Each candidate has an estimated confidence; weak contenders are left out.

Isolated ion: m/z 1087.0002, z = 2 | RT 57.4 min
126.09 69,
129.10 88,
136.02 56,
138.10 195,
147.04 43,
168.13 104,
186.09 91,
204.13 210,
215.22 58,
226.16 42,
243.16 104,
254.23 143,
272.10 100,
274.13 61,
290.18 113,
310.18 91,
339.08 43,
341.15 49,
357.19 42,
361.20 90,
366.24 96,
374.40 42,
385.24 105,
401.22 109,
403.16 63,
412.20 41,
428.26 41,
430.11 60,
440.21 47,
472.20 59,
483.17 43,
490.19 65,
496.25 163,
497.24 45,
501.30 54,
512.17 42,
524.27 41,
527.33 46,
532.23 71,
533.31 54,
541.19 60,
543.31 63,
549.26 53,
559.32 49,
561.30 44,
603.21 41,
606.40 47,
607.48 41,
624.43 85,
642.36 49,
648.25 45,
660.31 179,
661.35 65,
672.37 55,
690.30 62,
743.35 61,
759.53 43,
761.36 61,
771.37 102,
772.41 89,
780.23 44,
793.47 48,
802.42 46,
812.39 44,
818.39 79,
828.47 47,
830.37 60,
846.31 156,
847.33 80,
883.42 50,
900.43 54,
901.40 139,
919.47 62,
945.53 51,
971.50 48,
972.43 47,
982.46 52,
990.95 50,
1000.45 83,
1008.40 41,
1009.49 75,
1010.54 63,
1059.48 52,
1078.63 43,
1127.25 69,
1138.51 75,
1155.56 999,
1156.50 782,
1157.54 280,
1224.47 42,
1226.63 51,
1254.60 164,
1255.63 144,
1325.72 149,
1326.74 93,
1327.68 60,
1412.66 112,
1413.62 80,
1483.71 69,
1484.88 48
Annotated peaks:
  147.04 y1 +K
  310.18 y2 +Y
  496.25 y3 +W
  624.43 y4 +Q
  771.37 y5 +F
  900.43 y6 +E
  971.50 y7 +A
  1155.56 y9 +PS
  1254.60 y10 +V
  1325.72 y11 +A
  1412.66 y12 +S
  1483.71 y13 +A
  272.10 b3 +GTL
  401.22 b4 +Q(deam)
  561.30 b5 +C(cam)
  690.30 b6 +E
  761.36 b7 +A
  919.47 b9 +SA
  129.10 y1-H2O
  606.40 y4-H2O
  883.42 y6-NH3
  1138.51 y9-NH3
  254.23 b3-H2O
  543.31 b5-H2O
  672.37 b6-H2O
  743.35 b7-H2O
  830.37 b8-H2O
  901.40 b9-H2O
  1000.45 b10-H2O
  136.02 imm Y
  497.24 y3 M+1
  1156.50 y9 M+1
  1255.63 y10 M+1
  1326.74 y11 M+1
  1413.62 y12 M+1
  1484.88 y13 M+1
Interpretation: GTLQ(deam)C(cam)EASAVPSAEFQWYK (confident, 99%)
Formula: C97H141N23O32S
Monoisotopic mass: 2171.9834 Da
Explained intensity: 51%
Bonds covered: 15 of 18
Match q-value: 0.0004
From protein: Neurotrimin (NTM, Q9P121)
Position in protein: 239-257
Order taken from the database: G1-L3, P11-S12

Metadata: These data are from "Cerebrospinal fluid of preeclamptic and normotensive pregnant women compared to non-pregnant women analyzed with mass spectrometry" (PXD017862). Species of origin: Homo sapiens. The sample: material: cerebrospinal fluid. Peptides were generated by digestion with trypsin. These are HCD spectra acquired on Orbitrap Fusion Lumos. MS2 resolution: low (0.5 m/z tolerance).